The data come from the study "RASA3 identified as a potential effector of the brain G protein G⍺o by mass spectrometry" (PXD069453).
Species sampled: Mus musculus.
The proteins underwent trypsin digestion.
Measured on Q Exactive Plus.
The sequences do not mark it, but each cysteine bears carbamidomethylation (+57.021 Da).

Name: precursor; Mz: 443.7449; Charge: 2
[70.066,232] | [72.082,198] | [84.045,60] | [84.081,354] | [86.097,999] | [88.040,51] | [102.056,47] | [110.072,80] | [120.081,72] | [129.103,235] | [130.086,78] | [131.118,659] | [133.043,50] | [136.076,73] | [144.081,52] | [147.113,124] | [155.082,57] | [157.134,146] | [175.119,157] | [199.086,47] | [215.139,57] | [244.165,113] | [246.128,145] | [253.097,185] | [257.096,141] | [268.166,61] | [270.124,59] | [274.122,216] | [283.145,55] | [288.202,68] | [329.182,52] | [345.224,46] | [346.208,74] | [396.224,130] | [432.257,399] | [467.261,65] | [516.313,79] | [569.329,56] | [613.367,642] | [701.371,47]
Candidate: LCPGIQAK, probability 0.98
Backbone bonds with an ion: 4 of 7
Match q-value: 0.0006
Observed mass: 885.475 Da
Fragment ions:
m/z 147.113: y_1+
m/z 346.208: y_3+
m/z 516.313: y_5+
m/z 613.367: y_6+
m/z 274.122: b_2+
m/z 129.103: y_1-H2O+
m/z 130.086: y_1-NH3+
m/z 329.182: y_3-NH3+
m/z 246.128: a_2+
m/z 155.082: internal-PG
m/z 268.166: internal-PGI
m/z 396.224: internal-PGIQ
m/z 467.261: internal-PGIQA
m/z 70.066: immonium P
m/z 84.045: immonium Q-NH3
m/z 84.081: immonium K-NH3
m/z 86.097: immonium L/I
m/z 133.043: immonium C(cam)